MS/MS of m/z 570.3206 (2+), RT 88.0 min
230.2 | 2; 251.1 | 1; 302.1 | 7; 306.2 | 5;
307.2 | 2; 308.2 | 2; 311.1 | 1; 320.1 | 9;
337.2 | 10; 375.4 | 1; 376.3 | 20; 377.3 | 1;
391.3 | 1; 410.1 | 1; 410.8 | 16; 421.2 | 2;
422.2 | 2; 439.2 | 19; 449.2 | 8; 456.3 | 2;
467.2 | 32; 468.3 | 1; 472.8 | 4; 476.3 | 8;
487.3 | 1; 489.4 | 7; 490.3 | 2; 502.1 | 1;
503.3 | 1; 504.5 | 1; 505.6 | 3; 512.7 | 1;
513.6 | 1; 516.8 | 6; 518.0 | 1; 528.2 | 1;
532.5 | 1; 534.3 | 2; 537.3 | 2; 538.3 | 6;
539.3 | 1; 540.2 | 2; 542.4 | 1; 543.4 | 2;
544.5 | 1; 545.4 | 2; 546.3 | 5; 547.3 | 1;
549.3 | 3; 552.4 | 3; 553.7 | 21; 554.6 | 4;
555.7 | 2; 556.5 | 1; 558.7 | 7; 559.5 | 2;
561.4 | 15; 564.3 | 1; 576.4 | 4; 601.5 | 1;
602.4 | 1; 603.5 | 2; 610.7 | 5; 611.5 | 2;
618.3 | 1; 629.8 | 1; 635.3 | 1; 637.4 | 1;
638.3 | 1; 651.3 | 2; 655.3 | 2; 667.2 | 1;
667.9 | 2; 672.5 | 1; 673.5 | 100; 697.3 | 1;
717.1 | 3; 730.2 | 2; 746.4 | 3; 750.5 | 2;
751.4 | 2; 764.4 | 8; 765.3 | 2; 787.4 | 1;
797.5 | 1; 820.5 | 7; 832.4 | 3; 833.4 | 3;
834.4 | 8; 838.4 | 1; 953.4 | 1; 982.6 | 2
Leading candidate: TSMFPSLK(+229.16)
Match confidence: very high, 99%
Modified residues: a TMT 6/10/11-plex tag on K8; Formula: C49[13C]4H87N10[15N]O14S; Explained intensity: 63%; Cleavages seen: 6 of 7; Taxon: Homo sapiens; Measured neutral mass: 1138.627 Da; Order not fixed by the main ion series: T1-S2
Fragment assignments: b3-H2O = 302.1 | b3 = 320.1 | y4++ = 337.2 | y1 = 376.3 | y1 13C = 377.3 | y5++ = 410.8 | a4 = 439.2 | b4-H2O = 449.2 | b4 = 467.2 | b4 13C = 468.3 | y6++ = 476.3 | y2 = 489.4 | y2 13C = 490.3 | b5-H2O = 546.3 | b5-H2O 13C = 547.3 | p-H2O++ = 561.4 | y3 = 576.4 | y4 = 673.5 | b7-H2O = 746.4 | b7 = 764.4 | b7 13C = 765.3 | y5 = 820.5

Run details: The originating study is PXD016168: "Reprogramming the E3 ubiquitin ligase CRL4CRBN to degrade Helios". The sample was taken from Homo sapiens. Enzyme: trypsin. The fragmentation method was CID, and the measurements were made on Orbitrap Fusion Lumos. Fragment m/z values are accurate only to about 0.5.